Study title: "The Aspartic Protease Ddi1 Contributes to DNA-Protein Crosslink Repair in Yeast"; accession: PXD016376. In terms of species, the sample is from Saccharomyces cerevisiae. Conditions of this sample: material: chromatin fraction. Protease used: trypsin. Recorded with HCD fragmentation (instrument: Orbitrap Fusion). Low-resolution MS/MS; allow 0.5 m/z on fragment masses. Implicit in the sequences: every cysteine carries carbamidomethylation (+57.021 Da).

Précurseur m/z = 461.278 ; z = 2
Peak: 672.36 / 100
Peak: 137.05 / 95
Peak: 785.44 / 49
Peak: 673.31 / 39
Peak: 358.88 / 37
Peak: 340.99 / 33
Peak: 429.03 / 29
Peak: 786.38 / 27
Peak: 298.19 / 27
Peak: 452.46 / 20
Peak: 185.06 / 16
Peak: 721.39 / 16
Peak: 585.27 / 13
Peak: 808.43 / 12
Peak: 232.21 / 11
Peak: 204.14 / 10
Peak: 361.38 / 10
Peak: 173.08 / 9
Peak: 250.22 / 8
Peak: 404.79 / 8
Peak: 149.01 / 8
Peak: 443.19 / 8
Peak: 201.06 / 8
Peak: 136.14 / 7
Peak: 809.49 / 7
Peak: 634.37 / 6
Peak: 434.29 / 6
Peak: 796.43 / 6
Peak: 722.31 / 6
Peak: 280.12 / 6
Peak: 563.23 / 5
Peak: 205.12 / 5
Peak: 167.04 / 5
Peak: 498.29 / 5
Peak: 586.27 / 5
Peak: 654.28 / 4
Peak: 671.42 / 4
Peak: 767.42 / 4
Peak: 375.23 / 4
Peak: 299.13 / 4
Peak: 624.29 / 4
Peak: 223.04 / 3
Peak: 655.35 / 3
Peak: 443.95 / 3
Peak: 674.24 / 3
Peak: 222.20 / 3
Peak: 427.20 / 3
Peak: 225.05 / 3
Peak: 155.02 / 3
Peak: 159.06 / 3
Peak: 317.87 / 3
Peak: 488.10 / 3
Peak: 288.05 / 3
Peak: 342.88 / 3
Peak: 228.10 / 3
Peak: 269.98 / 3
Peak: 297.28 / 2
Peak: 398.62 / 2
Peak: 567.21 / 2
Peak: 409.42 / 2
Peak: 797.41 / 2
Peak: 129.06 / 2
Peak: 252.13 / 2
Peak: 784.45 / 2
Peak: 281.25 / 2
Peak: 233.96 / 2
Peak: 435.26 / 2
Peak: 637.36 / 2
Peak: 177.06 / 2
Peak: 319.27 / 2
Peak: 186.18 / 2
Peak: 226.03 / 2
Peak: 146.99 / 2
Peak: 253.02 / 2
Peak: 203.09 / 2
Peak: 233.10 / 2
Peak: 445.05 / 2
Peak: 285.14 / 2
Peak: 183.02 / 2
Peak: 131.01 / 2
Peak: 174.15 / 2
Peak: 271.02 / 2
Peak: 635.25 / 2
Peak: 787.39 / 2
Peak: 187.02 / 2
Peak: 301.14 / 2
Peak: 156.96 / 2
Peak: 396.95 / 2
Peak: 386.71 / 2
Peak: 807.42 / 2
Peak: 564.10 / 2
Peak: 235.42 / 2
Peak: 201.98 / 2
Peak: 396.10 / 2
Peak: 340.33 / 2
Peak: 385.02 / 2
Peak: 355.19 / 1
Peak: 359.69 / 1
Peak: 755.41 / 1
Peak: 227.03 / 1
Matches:
  K(+8.01)LSSAELR(+10.01) - firm
Calculated monoisotopic mass: 920.5410 Da | Backbone bonds with an ion: 7 of 7 | Neutral mass: 920.541 Da | Order taken from the database: none
Identified fragments: 185.06 -> y(1), 222.20 -> a(2), 232.21 -> b(2)-18, 250.22 -> b(2), 298.19 -> y(2), 319.27 -> b(3)-18, 427.20 -> y(3), 452.46 -> precursor-18(2+), 498.29 -> y(4), 585.27 -> y(5), 586.27 -> y(5) iso1, 624.29 -> b(6), 672.36 -> y(6), 673.31 -> y(6) iso1, 767.42 -> y(7)-18, 785.44 -> y(7), 786.38 -> y(7) iso1